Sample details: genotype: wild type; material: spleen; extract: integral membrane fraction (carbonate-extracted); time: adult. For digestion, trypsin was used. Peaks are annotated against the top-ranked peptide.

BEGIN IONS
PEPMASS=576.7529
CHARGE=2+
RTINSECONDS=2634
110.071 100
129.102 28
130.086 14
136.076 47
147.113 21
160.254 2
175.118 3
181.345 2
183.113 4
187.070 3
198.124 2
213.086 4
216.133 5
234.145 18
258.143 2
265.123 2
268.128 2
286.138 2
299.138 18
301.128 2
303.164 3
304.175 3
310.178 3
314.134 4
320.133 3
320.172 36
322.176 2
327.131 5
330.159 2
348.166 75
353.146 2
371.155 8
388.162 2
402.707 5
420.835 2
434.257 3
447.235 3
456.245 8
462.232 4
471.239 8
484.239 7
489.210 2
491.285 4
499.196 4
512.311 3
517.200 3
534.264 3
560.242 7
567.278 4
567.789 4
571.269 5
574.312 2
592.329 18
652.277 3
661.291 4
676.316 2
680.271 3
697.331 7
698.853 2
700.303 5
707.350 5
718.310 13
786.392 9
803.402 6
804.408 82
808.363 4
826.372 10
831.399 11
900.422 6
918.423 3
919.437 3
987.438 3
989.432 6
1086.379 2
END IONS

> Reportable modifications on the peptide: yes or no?
No, there is none to report.

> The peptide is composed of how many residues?
8 residues in total.

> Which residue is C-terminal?
Lysine (K).

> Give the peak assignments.
* 147.113 = y1+
* 310.178 = y2+
* 447.235 = y3+
* 534.264 = y4+
* 697.331 = y5+
* 826.372 = y6+
* 989.432 = y7+
* 327.131 = b2+
* 129.102 = y1-H2O+
* 130.086 = y1-NH3+
* 808.363 = y6-H2O+
* 299.138 = a2+
* 388.162 = int(YSH)
* 517.200 = int(EYSH)
* 110.071 = H immonium
* 136.076 = Y immonium

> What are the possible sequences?
YYEYSHYK
Conf.: very high
Other contenders: n/a

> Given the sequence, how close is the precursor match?
The error is -1.0 ppm, given a calculated m/z of 576.7535.

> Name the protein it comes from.
Protein unc-93 homolog B1 (Unc93b1, Q8VCW4), residues 190 to 197.